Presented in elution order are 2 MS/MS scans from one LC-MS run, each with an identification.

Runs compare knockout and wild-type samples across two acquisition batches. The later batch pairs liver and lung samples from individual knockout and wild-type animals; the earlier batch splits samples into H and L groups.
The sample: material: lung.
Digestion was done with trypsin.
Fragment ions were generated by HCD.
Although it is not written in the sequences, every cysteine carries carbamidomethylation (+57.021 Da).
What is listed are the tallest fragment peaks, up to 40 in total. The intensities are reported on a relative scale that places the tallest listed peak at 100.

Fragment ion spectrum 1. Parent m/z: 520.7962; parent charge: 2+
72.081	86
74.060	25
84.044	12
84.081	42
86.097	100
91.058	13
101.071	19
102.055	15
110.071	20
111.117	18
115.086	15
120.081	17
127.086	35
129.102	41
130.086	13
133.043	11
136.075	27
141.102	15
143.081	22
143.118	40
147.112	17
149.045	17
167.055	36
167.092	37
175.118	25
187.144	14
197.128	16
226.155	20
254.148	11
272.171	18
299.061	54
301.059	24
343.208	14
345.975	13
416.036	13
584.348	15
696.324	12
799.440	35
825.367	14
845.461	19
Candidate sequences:
* AAVSQQLAPR (99%)
Modifications: none | Calculated monoisotopic mass: 1039.5774 Da | Mass error: +0.4 ppm | Measured neutral mass: 1039.578 Da | Cleavage: one end was not made by the enzyme
Peak identities: y1 at 175.118; y2 at 272.171; y3 at 343.208; y5 at 584.348; y7 at 799.440; b2 at 143.081; a2 at 115.086; immonium V at 72.081; immonium Q-17 at 84.044; immonium L/I at 86.097; immonium Q at 101.071

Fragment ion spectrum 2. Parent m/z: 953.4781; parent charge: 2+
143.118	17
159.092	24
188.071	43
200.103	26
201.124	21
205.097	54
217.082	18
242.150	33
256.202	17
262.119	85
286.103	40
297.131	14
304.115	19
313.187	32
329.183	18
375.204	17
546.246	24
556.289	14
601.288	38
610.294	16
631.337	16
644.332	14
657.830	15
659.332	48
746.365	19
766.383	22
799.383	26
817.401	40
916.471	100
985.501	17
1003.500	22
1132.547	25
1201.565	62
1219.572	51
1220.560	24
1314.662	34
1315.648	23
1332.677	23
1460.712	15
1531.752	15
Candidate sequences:
* FFNHLSAVSESIQALGW (99%)
Modifications: none | Calculated monoisotopic mass: 1904.9421 Da | Mass error: -0.2 ppm | Measured neutral mass: 1904.942 Da | Cleavage: one end was not made by the enzyme
Peak identities: y1 at 205.097; y2 at 262.119; y3 at 375.204; b4 at 546.246; b5 at 659.332; b6 at 746.365; b7 at 817.401; b8 at 916.471; b9 at 1003.500; b10 at 1132.547; b11 at 1219.572; b11^2 at 610.294; b13 at 1460.712; b14 at 1531.752; b14^2 at 766.383; b7-18 at 799.383; b9-18 at 985.501; b11-18 at 1201.565; b11-18^2 at 601.288; b12-18 at 1314.662; b12-17 at 1315.648; b12-18^2 at 657.830; a5 at 631.337; internal QA at 200.103; internal LS at 201.124; internal SE at 217.082; internal IQ at 242.150; internal SES-18 at 286.103; internal SES at 304.115; internal IQA at 313.187; internal SIQ at 329.183; immonium W at 159.092